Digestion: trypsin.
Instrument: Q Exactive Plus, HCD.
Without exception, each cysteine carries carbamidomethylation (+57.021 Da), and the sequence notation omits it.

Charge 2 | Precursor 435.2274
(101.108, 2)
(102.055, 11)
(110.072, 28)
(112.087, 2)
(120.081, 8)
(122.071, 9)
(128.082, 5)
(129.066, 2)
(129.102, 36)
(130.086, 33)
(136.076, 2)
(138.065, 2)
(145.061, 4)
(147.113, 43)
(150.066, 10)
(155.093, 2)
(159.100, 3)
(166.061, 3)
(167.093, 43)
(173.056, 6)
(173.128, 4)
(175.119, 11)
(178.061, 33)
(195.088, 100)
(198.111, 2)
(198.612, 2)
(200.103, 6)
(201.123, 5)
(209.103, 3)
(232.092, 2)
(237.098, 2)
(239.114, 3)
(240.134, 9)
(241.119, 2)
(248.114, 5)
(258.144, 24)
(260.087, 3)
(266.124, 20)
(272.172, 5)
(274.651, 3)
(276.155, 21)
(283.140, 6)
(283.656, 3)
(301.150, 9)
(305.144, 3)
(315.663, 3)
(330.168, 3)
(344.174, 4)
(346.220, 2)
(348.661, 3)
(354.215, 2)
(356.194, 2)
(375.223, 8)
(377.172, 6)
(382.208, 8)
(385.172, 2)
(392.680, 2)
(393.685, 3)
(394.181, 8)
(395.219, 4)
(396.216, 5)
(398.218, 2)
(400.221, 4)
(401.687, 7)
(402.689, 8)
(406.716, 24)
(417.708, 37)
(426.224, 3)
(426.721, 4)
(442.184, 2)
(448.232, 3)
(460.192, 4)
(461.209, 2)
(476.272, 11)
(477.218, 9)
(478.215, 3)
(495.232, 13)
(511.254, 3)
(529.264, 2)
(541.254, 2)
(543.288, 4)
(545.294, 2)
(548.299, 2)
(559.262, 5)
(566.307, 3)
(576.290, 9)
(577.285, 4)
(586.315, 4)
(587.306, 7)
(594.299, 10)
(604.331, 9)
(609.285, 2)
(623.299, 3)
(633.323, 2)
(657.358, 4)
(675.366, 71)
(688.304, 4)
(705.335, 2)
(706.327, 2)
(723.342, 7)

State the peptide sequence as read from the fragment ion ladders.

Given a precursor m/z of 435.2274 and a charge of 2+, the neutral mass equals 868.440 Da.

y series, C-terminal end first, starting from the mass of water plus a proton (19.018):
y1 147.113: +128.095 = K
y2 276.155: +129.042 = E
y3 375.223: +99.068 = V
y4 476.272: +101.049 = T
y5 604.331: +128.059 = Q
y6 675.366: +71.035 = A
From the last y ion to the whole peptide (MH+): 194.08 = a gap that could be G + H

Stepping through the b ions from the N-terminus, beginning from a proton (1.007):
b2 195.088: +194.081 = a gap that could be G + H
b3 266.124: +71.036 = A
b4 394.181: +128.057 = Q
b5 495.232: +101.051 = T
b6 594.299: +99.067 = V
b7 723.342: +129.043 = E
(MH+ - H2O) less the final b ion: 128.09 = K

That gives [gap 194.081]AQTVEK; these steps do not settle the rest.

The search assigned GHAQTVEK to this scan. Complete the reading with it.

194.081: GH, 194.080 by calculation
Whole peptide: calculated 868.440 Da, measured 868.440.

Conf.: confident
Fragment annotation: {"195.09": "b2", "675.37": "y6", "167.09": "a2", "147.11": "y1", "129.10": "y1-H2O", "130.09": "y1-NH3", "110.07": "H immonium", "258.14": "y2-H2O", "406.72": "y7^2", "276.16": "y2", "266.12": "b3", "495.23": "b5", "476.27": "y4", "102.06": "E immonium", "594.30": "b6", "576.29": "b6-H2O", "604.33": "y5", "477.22": "b5-H2O", "301.15": "internal-AQT", "375.22": "y3", "394.18": "b4", "723.34": "b7", "587.31": "y5-NH3", "283.14": "internal-AQT-H2O", "200.10": "internal-AQ", "201.12": "internal-TV", "657.36": "y6-H2O", "173.13": "internal-TV-CO", "586.32": "y5-H2O", "400.22": "internal-AQTV", "566.31": "a6", "330.17": "internal-TVE", "426.22": "prec-H2O^2", "209.10": "internal-HA", "239.11": "b5-H2O^2", "705.34": "b7-H2O", "101.11": "K immonium"}